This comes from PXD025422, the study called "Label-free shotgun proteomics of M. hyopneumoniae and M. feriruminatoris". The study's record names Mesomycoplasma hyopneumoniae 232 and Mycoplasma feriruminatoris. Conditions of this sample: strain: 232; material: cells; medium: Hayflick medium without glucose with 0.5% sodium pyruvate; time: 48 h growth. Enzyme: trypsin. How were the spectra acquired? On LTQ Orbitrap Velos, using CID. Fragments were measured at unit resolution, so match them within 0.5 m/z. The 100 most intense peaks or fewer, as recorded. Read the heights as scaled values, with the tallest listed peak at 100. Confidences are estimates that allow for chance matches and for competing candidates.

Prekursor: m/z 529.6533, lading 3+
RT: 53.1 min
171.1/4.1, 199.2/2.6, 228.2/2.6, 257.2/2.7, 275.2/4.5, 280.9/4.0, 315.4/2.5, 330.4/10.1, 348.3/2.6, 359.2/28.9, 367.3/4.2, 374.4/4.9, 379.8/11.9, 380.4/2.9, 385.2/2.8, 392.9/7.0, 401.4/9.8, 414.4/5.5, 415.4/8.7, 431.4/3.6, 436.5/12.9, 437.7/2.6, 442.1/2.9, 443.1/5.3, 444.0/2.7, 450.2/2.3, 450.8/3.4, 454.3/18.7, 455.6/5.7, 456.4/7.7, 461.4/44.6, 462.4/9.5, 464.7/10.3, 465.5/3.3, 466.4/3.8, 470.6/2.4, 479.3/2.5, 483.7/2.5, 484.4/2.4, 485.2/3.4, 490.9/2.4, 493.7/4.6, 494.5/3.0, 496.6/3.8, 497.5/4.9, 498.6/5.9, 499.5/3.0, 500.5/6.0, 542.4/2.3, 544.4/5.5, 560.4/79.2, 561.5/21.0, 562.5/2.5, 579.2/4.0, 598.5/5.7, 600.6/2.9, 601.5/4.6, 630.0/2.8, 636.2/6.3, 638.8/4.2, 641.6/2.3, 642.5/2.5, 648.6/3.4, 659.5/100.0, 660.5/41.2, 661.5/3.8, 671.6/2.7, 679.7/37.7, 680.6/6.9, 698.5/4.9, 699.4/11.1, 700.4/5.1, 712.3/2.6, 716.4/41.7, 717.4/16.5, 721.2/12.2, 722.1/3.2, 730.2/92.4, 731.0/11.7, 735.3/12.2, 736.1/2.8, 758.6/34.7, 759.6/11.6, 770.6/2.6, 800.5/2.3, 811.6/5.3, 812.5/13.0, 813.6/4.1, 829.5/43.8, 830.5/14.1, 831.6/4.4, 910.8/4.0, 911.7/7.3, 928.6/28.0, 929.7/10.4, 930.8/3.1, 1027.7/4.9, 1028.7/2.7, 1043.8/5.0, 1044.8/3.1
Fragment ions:
275.2 y2
330.4 y6^2+
374.4 y3
379.8 y7^2+
415.4 b8^2+
436.5 y8^2+
461.4 y4
462.4 y4 isotope
464.7 b9^2+
542.4 y5-H2O
544.4 b5
560.4 y5
561.5 y5 isotope
601.5 b6
642.5 y6-NH3
659.5 y6
660.5 y6 isotope
679.7 y13^2+
699.4 b7-NH3
700.4 b7-NH3 isotope
716.4 b7
717.4 b7 isotope
721.2 b14^2+ or y14-H2O^2+
730.2 y14^2+
758.6 y7
759.6 y7 isotope
812.5 b8-NH3
813.6 b8-NH3 isotope
829.5 b8
830.5 b8 isotope
928.6 b9
929.7 b9 isotope
1027.7 b10
1028.7 b10 isotope
1043.8 y10
1044.8 y10 isotope
Putative IDs:
#1 KTSNIGDIVVVSVKK (near certain)
Mods: none
Molecular formula: C70H127N19O22
Error: -1.4 ppm
Share of listed intensity explained: 72%
Bonds covered: 11 of 14
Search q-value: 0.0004
Protein: Large ribosomal subunit protein uL14 (rplN, Q601K4)
Location: 31-45
Taxon: Mesomycoplasma hyopneumoniae
Neutral mass: 1585.938 Da